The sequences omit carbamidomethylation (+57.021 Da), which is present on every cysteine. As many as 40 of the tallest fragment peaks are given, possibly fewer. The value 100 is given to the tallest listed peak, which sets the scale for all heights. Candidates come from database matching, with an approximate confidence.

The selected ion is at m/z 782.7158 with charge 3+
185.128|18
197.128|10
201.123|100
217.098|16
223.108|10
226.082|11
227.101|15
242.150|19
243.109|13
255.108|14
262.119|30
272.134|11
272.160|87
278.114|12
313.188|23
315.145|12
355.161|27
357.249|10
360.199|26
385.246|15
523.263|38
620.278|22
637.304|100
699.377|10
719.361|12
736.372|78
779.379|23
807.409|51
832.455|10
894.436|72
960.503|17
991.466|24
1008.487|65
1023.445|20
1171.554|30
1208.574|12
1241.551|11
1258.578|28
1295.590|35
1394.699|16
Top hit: TVAIQWFNQSYNSAVNYANR (99%)
Modifications: none
Precursor error: +2.8 ppm
Backbone bonds with an ion: 14 of 19
Protein's organism: Leishmania mexicana
Order not shown by the fragments: T1-V2, Q5-W6, F7-N8, A18-R20
Interpreted peaks: 185.13: internal-AI | 201.12: b2 | 242.15: internal-IQ | 243.11: internal-NQ | 262.12: internal-FN | 272.13: y2-17 | 272.16: b3 | 278.11: internal-YN | 313.19: internal-AIQ | 315.15: internal-QW | 357.25: a4 | 360.20: y3 | 385.25: b4 | 523.26: y4 | 620.28: y5-17 | 637.30: y5 | 699.38: b6 | 736.37: y6 | 807.41: y7 | 894.44: y8 | 960.50: b8 | 991.47: y9-17 | 1008.49: y9 | 1171.55: y10 | 1241.55: y11-17 | 1258.58: y11

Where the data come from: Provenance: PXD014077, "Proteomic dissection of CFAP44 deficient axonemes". Source organism: Leishmania mexicana MHOM/GT/2001/U1103. Experimental condition: strain: MHOM/GT/2001/U1103 Cas9 T7; material: flagellar skeletons (axonemes) of promastigotes; genotype: parental (Cas9 T7); extract: detergent- and salt-insoluble flagellar skeleton fraction. Proteins were cut into peptides with trypsin. Which instrument and fragmentation? Q Exactive and HCD.